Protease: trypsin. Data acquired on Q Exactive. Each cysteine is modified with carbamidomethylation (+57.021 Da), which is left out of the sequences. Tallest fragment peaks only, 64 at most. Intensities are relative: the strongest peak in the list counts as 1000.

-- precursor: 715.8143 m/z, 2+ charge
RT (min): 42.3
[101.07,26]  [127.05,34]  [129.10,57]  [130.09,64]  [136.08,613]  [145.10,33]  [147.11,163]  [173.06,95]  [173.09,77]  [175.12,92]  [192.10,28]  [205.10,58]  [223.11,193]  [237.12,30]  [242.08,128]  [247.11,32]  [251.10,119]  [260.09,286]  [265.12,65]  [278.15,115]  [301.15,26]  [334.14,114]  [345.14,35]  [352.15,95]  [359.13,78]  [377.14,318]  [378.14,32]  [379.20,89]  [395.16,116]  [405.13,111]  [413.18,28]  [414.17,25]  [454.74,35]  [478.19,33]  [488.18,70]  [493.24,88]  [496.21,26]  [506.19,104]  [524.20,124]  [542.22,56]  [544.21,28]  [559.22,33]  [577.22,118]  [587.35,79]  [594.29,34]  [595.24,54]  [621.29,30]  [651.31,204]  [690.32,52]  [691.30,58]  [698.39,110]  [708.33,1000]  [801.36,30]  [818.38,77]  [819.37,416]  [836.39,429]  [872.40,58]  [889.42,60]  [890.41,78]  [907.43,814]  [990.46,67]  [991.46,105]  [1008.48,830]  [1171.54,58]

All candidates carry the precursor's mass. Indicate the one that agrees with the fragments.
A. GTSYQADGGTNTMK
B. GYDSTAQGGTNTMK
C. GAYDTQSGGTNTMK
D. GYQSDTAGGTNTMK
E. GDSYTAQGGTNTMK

E, namely GDSYTAQGGTNTMK.

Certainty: very high, 99%
Explained peaks: 101.07 (Imm-Q), 129.10 (y1-H2O), 130.09 (y1-NH3), 136.08 (Imm-Y), 145.10 (internal TA-CO), 147.11 (y1), 173.06 (b2), 173.09 (internal TA), 223.11 (internal SY-CO), 237.12 (internal YT-CO), 242.08 (b3-H2O), 247.11 (internal YT-H2O), 251.10 (internal SY), 260.09 (b3), 265.12 (internal YT), 278.15 (y2), 301.15 (internal TAQ), 334.14 (internal SYT-H2O), 352.15 (internal SYT), 379.20 (y3), 493.24 (y4), 506.19 (b5-H2O), 524.20 (b5), 594.29 (y5), 595.24 (b6), 651.31 (y6), 690.32 (y7-H2O), 691.30 (y7-NH3), 708.33 (y7), 818.38 (y8-H2O), 819.37 (y8-NH3), 836.39 (y8), 889.42 (y9-H2O), 890.41 (y9-NH3), 907.43 (y9), 990.46 (y10-H2O), 991.46 (y10-NH3), 1008.48 (y10), 1171.54 (y11)